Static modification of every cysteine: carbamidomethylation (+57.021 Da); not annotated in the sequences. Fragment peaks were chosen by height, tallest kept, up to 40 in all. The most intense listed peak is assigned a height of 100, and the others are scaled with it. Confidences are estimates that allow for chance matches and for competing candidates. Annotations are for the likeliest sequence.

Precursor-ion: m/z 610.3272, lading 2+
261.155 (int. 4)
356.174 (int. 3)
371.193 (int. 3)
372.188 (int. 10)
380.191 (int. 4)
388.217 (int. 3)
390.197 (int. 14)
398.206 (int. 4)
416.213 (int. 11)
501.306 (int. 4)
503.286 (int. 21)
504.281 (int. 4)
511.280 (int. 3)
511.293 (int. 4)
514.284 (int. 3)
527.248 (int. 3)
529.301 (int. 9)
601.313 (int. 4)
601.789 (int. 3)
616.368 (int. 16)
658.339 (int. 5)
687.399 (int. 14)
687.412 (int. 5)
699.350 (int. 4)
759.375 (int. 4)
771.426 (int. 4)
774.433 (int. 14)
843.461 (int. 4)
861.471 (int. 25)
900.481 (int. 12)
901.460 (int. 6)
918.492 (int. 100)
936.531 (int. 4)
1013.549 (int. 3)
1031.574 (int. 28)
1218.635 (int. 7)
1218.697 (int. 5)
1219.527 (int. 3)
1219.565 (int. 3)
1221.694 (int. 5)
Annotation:
mz,ion
261.155,y2 +NK
390.197,y3 +E
503.286,y4 +I
616.368,y5 +I
687.399,y6 +A
774.433,y7 +S
861.471,y8 +S
918.492,y9 +G
1031.574,y10 +L
372.188,y3-H2O
843.461,y8-H2O
900.481,y9-H2O
901.460,y9-NH3
1013.549,y10-H2O
699.350,b8-H2O
601.313,precursor-H2O++
Match: GMLGSSAIIENK (prob. 0.99)
Modified residues: none
Elemental formula: C51H90N14O18S
Error: +9.9 ppm
Cleavages seen: 9 of 11
Observed mass: 1218.640 Da

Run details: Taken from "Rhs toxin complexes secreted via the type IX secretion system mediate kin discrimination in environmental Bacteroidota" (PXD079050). Species: Chryseobacterium nematophagum. Recorded for this sample: material: culture supernatant (secreted proteins); time: overnight culture; extract: TCA precipitation. Enzyme: trypsin. Source instrument: timsTOF HT.